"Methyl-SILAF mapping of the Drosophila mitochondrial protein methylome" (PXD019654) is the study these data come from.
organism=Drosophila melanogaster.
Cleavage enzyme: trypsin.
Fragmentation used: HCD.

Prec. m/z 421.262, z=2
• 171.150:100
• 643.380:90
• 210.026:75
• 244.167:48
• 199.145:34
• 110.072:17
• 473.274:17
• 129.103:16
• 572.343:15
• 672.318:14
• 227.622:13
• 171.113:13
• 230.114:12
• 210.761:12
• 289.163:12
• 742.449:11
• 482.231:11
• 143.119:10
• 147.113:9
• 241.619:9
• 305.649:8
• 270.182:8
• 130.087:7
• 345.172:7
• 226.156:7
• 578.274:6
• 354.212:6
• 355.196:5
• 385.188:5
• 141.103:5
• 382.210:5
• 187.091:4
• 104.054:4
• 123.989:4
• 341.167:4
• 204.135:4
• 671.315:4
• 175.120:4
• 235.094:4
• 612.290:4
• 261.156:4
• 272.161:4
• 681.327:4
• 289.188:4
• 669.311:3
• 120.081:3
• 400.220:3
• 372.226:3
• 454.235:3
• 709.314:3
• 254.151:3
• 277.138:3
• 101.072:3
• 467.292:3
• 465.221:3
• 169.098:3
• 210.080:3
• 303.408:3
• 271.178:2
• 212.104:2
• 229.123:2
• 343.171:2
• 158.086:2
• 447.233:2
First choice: VVAVTQPK
Estimated confidence: confident
Monoisotopic mass: 840.5069 Da
Intensity explained: 60%
Cleavages seen: 7 of 7
Protein match: Large ribosomal subunit protein uL10m (mRpL10, Q9VPL3)
Position in protein: 43-50
Species: Drosophila melanogaster
Order not shown by the fragments: none
Fragment matches: 147.113 is y1 | 244.167 is y2 | 372.226 is y3 | 473.274 is y4 | 572.343 is y5 | 643.380 is y6 | 742.449 is y7 | 199.145 is b2 | 270.182 is b3 | 129.103 is y1-H2O | 130.087 is y1-NH3 | 226.156 is y2-H2O | 354.212 is y3-H2O | 355.196 is y3-NH3 | 171.150 is a2 | 143.119 is int VA-CO | 171.113 is int VA | 212.104 is int TQ-H2O | 230.114 is int TQ | 254.151 is int AVT-H2O | 272.161 is int AVT | 400.220 is int AVTQ | 101.072 is immonium Q